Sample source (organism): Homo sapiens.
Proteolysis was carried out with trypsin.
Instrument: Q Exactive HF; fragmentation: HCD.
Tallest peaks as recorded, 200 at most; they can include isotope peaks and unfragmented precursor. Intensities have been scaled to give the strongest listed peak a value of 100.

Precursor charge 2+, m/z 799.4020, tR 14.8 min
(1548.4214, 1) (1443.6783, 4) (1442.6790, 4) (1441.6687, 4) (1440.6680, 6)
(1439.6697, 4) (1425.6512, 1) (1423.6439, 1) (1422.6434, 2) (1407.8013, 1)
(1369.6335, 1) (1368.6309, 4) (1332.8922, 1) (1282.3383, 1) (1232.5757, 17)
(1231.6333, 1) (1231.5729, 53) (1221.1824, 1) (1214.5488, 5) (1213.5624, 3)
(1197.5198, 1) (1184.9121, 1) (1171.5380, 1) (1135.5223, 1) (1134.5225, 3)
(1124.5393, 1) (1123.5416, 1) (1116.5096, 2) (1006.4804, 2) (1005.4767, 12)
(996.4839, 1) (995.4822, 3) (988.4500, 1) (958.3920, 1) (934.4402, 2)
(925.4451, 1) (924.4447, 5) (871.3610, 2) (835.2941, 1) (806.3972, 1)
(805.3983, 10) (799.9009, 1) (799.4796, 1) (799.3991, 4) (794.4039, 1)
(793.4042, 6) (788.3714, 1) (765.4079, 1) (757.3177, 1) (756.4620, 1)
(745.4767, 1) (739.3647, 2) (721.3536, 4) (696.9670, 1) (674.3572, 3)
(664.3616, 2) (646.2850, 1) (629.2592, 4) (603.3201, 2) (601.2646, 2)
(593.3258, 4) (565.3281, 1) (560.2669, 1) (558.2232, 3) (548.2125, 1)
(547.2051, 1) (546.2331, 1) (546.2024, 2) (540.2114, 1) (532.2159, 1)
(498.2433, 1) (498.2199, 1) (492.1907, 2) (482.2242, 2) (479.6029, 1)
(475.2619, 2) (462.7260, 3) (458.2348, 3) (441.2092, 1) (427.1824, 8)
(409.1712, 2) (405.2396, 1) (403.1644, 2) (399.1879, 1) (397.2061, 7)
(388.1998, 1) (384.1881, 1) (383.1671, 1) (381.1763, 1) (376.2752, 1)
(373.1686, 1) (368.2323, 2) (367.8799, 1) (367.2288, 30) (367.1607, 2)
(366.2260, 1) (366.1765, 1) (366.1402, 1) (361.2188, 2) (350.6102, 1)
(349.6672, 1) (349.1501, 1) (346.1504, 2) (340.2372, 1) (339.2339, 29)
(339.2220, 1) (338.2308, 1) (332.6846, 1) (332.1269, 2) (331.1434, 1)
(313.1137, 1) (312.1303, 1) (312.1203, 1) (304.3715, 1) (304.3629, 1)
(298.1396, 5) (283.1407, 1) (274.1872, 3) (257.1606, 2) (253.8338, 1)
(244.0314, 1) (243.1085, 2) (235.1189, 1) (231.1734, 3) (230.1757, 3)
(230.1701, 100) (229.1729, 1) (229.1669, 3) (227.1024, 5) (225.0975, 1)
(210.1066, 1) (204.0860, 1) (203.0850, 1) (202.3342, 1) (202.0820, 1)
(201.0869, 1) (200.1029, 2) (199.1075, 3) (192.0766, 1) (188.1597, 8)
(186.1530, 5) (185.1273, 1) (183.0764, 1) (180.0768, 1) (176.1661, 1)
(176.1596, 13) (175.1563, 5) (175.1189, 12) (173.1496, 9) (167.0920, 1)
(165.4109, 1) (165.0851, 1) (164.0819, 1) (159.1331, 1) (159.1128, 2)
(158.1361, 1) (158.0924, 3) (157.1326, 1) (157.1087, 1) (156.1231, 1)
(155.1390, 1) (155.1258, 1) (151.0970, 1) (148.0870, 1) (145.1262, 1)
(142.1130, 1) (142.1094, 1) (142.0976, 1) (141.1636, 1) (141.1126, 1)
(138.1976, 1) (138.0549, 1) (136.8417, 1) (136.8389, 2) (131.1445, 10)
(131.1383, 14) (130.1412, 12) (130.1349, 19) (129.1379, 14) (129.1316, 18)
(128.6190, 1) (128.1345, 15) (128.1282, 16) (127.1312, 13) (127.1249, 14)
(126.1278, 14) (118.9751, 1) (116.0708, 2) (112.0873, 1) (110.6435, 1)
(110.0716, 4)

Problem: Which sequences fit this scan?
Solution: [TMT6plex]-HPEAEMAQNSVR (0.99)

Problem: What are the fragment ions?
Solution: immonium H = 110.07; immonium R-NH3 = 112.09; reporter = 126.13; reporter = 127.12; reporter = 127.13; reporter = 128.13; reporter = 128.13; reporter = 129.13; reporter = 129.14; reporter = 130.13; reporter = 130.14; reporter = 131.14; reporter = 131.14; y1-H2O+ = 157.11; y1-NH3+ = 158.09; y1+ = 175.12; int. EA-H2O = 183.08; int. PE-CO = 199.11; int. AQ = 200.10; int. EA = 201.09; int. NS = 202.08; int. MA = 203.09; int. PE = 227.10; tag ion = 230.17; tag ion iso1 = 231.17; int. QN = 243.11; y2-NH3+ = 257.16; y2+ = 274.19; int. PEA = 298.14; int. MAQ = 331.14; int. AEM = 332.13; a1+ = 339.23; a1+ iso1 = 340.24; y3+ = 361.22; b1+ = 367.23; b1+ iso1 = 368.23; int. AEMA = 403.16; int. PEAE = 427.18; y4-NH3+ = 458.23; b6++ = 462.73; y4+ = 475.26; b7++ = 498.24; int. PEAEM = 558.22; a3+ = 565.33; b3+ = 593.33; y5+ = 603.32; int. PEAEMA = 629.26; b4+ = 664.36; y6+ = 674.36; a5+ = 765.41; y7-NH3+ = 788.37; b5+ = 793.40; b5+ iso1 = 794.40; precursor++ = 799.40; precursor++ iso1 = 799.90; y7+ = 805.40; y7+ iso1 = 806.40; b6+ = 924.44; b6+ iso1 = 925.45; y8+ = 934.44; y9-NH3+ = 988.45; b7+ = 995.48; b7+ iso1 = 996.48; y9+ = 1005.48; y9+ iso1 = 1006.48; y10-H2O+ = 1116.51; b8+ = 1123.54; b8+ iso1 = 1124.54; y10+ = 1134.52; y10+ iso1 = 1135.52; y11-H2O+ = 1213.56; y11-NH3+ = 1214.55; y11+ = 1231.57; y11+ iso1 = 1232.58

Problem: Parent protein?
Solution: Junction plakoglobin (JUP, P14923), residues 466 to 477.